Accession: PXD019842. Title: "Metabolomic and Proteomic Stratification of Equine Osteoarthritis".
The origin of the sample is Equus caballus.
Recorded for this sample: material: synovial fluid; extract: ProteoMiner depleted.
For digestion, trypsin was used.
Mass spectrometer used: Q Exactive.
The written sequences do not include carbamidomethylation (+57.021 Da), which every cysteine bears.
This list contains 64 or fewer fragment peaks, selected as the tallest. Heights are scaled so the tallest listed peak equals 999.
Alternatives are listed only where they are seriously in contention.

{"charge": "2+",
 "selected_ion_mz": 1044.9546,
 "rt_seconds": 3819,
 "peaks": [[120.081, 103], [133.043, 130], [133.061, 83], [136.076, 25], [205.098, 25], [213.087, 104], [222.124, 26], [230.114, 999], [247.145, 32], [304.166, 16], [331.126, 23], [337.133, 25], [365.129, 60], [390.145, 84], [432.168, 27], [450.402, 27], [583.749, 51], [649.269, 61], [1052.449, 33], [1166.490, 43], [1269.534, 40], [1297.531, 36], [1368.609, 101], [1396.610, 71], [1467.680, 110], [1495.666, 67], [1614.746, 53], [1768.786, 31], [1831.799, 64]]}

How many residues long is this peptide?
Its length is 18 residues.

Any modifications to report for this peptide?
None.

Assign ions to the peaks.
120.081 -> imm(F), 133.043 -> a1, 133.061 -> y1, 205.098 -> internal-FG, 213.087 -> y2-NH3, 230.114 -> y2, 247.145 -> internal-VF, 304.166 -> internal-VFG, 331.126 -> internal-SEN, 365.129 -> internal-FGC, 390.145 -> y3, 432.168 -> b3, 583.749 -> b10(2+), 649.269 -> b11(2+), 1052.449 -> b9, 1166.490 -> b10, 1269.534 -> a11, 1297.531 -> b11, 1368.609 -> a12, 1396.610 -> b12, 1467.680 -> a13, 1495.666 -> b13

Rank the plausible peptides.
CRDLGSFSENMVVFGCPN, probability 98%

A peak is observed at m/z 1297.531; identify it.
m/z 1297.531 is assigned as b11, that is, the first 11 residues (CRDLGSFSENM), charge 1+.

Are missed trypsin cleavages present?
n = 1; after R2.